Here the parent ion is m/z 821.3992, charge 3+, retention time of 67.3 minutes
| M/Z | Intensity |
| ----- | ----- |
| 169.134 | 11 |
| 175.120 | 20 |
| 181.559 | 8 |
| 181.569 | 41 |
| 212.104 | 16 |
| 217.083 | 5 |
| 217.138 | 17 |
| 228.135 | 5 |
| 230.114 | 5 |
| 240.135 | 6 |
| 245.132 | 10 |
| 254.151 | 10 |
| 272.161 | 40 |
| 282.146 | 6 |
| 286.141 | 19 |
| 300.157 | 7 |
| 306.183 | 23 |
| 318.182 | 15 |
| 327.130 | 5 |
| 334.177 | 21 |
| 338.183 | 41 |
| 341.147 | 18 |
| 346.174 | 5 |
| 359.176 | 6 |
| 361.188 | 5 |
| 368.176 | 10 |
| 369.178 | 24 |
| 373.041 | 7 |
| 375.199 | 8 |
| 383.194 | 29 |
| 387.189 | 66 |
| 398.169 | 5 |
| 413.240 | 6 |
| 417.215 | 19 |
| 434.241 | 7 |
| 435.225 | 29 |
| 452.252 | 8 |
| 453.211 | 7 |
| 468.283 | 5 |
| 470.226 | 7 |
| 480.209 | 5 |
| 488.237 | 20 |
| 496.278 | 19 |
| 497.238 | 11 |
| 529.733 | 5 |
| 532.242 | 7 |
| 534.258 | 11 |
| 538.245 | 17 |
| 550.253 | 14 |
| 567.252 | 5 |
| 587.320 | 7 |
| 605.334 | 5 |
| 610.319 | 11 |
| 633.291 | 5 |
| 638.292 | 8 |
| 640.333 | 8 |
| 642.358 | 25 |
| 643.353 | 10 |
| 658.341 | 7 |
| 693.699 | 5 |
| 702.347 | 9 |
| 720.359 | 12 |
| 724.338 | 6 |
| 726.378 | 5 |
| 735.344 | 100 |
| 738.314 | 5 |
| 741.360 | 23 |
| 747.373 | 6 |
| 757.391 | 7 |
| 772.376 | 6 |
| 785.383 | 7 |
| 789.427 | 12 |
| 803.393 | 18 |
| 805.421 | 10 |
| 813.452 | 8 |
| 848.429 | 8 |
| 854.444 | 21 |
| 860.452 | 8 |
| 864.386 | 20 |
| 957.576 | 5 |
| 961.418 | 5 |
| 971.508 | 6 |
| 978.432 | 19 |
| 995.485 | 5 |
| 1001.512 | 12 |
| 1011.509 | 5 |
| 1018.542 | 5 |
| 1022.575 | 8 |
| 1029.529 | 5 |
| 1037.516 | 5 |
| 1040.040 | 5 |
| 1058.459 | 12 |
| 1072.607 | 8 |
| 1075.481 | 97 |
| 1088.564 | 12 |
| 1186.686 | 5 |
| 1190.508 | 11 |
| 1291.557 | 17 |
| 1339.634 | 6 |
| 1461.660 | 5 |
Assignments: y1 +R at 175.120, y2 +Y at 338.183, y3 +D at 453.211, y4 +N at 567.252, y5 +A at 638.292, y6 +P at 735.344, y6++ at 368.176, y7 +E at 864.386, y8 +N at 978.432, y9 +P at 1075.481, y9++ at 538.245, y10 +D at 1190.508, y11 +T at 1291.557, y12 +K[Acetyl] at 1461.660, b2 +IM at 245.132, b3 +N at 359.176, b6 +PDK[Acetyl] at 741.360, b7 +I at 854.444, b8 +F at 1001.512, y9-NH3 at 1058.459, y9-NH3++ at 529.733, b6-NH3 at 724.338, a2 at 217.138, int NPD at 327.130, int PNE at 341.147, int K[Acetyl]TD-H2O at 369.178, int PDK[Acetyl] at 383.194, int K[Acetyl]TD at 387.189, int PAND at 398.169, int PDK[Acetyl]I at 496.278, int NPDK[Acetyl] at 497.238, int FK[Acetyl]TD at 534.258, int PDK[Acetyl]IFK[Acetyl] at 813.452
Potential peptides:
1) IMNPDK[Acetyl]IFK[Acetyl]TDPNEPANDYR (confidence 90%)
Mods: acetylation on K6 and acetylation on K9; Formula: C108H164N28O36S; Monoisotopic mass: 2461.1584 Da; Error: +7.1 ppm; Organism: Saccharomyces cerevisiae; Neutral mass: 2461.176 Da

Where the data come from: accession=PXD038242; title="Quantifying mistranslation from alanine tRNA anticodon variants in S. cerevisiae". The sample derives from Saccharomyces cerevisiae. Conditions of this sample: material: cells; medium: medium lacking leucine and uracil. The sample was digested using trypsin. Fragment spectra were generated by HCD and measured on Orbitrap Eclipse.